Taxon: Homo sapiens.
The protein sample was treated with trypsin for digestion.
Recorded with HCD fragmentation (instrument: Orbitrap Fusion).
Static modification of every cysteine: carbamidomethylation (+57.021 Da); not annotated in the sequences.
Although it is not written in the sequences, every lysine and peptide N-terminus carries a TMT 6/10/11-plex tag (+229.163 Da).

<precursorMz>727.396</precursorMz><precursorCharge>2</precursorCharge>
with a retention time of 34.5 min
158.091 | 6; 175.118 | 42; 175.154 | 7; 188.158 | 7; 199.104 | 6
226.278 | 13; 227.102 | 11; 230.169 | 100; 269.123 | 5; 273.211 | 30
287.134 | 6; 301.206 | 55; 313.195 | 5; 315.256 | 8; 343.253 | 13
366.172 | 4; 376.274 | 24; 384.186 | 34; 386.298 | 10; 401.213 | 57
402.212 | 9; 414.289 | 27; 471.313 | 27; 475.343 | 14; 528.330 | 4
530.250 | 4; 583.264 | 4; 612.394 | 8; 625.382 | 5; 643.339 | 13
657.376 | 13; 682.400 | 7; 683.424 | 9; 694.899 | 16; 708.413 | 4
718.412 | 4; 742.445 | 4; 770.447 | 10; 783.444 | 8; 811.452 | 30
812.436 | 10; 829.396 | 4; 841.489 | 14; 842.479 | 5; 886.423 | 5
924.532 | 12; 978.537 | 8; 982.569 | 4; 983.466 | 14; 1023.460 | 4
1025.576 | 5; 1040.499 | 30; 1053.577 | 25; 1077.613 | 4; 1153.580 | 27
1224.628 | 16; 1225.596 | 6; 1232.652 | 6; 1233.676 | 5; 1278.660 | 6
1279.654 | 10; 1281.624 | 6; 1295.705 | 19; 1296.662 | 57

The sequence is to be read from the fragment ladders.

Neutral precursor mass: 1452.777 Da, from m/z 727.396 at charge 2+.

y series, reading in from the C-terminus, initial value water plus a proton (19.018):
y1 175.118: +156.100 = R
y3 401.213: +226.095 = tentatively E + P, order unknown
y4 530.250: +129.037 = E
y5 643.339: +113.089 = L/I
y7 829.396: +186.057 = tentatively A + D, or E + G, order unknown
y8 886.423: +57.027 = G
y9 983.466: +97.043 = P
y10 1040.499: +57.033 = G
y11 1153.580: +113.081 = L/I
Last y ion to whole peptide (MH+): 300.20 = A with the terminal +229.16

From a start of one proton (1.007), the b ions read from the N-terminal end:
b1 301.206: +300.199 = A with the terminal +229.16
b2 414.289: +113.083 = L/I
b3 471.313: +57.024 = G
b5 625.382: +154.069 = tentatively G + P, order unknown
b6 682.400: +57.018 = G
b7 811.452: +129.052 = E
b8 924.532: +113.080 = L/I
b9 1053.577: +129.045 = E
b11 1279.654: +226.077 = tentatively E + P, order unknown
MH+ less water exceeds the last b ion by 156.12, corresponding to R

Partial sequence: ALGPGGELE(226.077 Da)R. Mass does not tell L from I, so L stands for either.

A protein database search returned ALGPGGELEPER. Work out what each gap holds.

226.077: PE, 226.095 by calculation
Peptide mass: 1452.778 Da (calculated).

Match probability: 0.99
Assignments: 158.09 = y1-17 | 175.12 = y1 | 227.10 = EP internal | 230.17 = cleaved tag | 269.12 = GPGG internal | 273.21 = a1 | 287.13 = y2-17 | 301.21 = b1 | 384.19 = y3-17 | 386.30 = a2 | 401.21 = y3 | 414.29 = b2 | 471.31 = b3 | 530.25 = y4 | 625.38 = b5 | 643.34 = y5 | 682.40 = b6 | 811.45 = b7 | 829.40 = y7 | 886.42 = y8 | 924.53 = b8 | 983.47 = y9 | 1023.46 = y10-17 | 1025.58 = a9 | 1040.50 = y10 | 1053.58 = b9 | 1153.58 = y11 | 1279.65 = b11